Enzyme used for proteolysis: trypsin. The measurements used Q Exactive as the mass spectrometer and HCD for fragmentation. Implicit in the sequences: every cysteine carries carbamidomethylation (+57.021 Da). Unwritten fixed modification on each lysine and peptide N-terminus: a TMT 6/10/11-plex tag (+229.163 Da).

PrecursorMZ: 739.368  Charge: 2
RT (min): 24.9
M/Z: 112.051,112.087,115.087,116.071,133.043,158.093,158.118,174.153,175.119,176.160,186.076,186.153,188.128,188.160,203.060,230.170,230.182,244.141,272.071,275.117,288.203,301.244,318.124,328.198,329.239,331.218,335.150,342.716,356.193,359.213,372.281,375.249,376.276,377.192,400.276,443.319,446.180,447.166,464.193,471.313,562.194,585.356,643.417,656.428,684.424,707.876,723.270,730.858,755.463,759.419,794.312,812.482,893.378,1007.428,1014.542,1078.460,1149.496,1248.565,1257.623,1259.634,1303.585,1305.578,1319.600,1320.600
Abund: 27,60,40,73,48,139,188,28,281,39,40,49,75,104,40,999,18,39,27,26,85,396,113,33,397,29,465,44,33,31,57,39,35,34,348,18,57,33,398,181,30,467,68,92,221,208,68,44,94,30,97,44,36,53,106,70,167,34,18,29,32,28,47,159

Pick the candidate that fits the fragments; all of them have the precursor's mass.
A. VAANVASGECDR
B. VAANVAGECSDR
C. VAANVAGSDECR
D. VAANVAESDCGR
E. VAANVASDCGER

Pick C, VAANVAGSDECR.

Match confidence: very strong
Fragment annotation:
- y1, 175.12
- y2, 335.15
- y3, 464.19
- y6, 723.27
- y7, 794.31
- y8, 893.38
- y9, 1007.43
- y10, 1078.46
- y11, 1149.50
- b1, 329.24
- b2, 400.28
- b3, 471.31
- b4, 585.36
- b5, 684.42
- b6, 755.46
- b7, 812.48
- b9, 1014.54
- y1-17, 158.09
- y2-17, 318.12
- y3-18, 446.18
- y3-17, 447.17
- y4-17, 562.19
- a1, 301.24
- a2, 372.28
- a3, 443.32
- a5, 656.43
- p-17(2+), 730.86
- int(AANV), 356.19
- imm(R-17), 112.09
- imm(C(cam)), 133.04
- tag ion, 230.17